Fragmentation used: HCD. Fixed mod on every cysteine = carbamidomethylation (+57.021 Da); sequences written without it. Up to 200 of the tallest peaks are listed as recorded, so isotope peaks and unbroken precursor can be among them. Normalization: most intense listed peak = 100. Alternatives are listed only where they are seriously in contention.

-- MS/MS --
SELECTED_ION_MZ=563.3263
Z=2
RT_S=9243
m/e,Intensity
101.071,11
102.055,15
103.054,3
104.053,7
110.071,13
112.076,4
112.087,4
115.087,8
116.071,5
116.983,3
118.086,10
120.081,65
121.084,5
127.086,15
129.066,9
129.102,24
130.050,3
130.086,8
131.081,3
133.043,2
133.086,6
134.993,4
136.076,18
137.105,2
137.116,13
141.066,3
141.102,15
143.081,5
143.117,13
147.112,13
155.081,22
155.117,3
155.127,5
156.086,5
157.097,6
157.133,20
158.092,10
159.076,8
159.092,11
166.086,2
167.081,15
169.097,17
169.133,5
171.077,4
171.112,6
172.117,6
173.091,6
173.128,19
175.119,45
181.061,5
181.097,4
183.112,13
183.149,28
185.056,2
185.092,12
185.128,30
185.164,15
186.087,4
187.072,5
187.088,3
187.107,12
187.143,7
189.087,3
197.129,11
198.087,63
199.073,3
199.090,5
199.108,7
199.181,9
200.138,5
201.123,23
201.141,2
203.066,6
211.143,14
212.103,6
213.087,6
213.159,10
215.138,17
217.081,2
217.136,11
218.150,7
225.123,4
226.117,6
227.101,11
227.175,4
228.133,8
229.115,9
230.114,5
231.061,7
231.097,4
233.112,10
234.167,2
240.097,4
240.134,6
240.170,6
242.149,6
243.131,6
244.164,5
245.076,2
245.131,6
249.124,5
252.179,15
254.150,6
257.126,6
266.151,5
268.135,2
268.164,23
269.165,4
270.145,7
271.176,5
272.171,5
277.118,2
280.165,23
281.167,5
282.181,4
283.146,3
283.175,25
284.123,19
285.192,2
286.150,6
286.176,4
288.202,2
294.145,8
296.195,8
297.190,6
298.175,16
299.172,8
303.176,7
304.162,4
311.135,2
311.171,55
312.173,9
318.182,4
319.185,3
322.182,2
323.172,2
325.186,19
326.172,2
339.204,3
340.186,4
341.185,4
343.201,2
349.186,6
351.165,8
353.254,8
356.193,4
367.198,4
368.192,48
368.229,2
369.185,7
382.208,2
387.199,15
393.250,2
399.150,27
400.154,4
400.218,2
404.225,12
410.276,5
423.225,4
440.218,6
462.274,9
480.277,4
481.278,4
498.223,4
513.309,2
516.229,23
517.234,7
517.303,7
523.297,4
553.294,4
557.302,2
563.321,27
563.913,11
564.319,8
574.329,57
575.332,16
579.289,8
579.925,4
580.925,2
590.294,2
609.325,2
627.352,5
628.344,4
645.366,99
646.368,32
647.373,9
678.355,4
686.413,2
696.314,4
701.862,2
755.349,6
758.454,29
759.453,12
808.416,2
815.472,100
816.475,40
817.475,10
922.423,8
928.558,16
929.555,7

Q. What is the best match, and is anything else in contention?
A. [Carbamyl]-GPLGIAGITGAR - 99%

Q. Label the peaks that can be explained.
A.
imm(R-NH3) 112.087
y(1)-NH3 158.092
y(1) 175.119
b(2) 198.087
b(2)+i 199.090
int(TGA-H2O) 212.103
int(TGA) 230.114
int(GIA) 242.149
int(PLG) 268.164
int(PLG)+i 269.165
a(3) 283.175
y(3)-NH3 286.150
int(GIAG) 299.172
y(3) 303.176
b(3) 311.171
b(3)+i 312.173
b(4) 368.192
y(4)-NH3 387.199
y(4) 404.225
y(11)²⁺ 513.309
y(5) 517.303
y(6)-NH3 557.302
p²⁺ 563.321
y(6) 574.329
y(6)+i 575.332
y(7)-H2O 627.352
y(7)-NH3 628.344
y(7) 645.366
y(7)+i 646.368
y(7)+2i 647.373
y(8) 758.454
y(8)+i 759.453
y(9) 815.472
y(9)+i 816.475
y(9)+2i 817.475
y(10) 928.558
y(10)+i 929.555

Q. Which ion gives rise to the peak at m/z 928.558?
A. m/z 928.558 is y(10): the last 10 residues (LGIAGITGAR), charge 1+.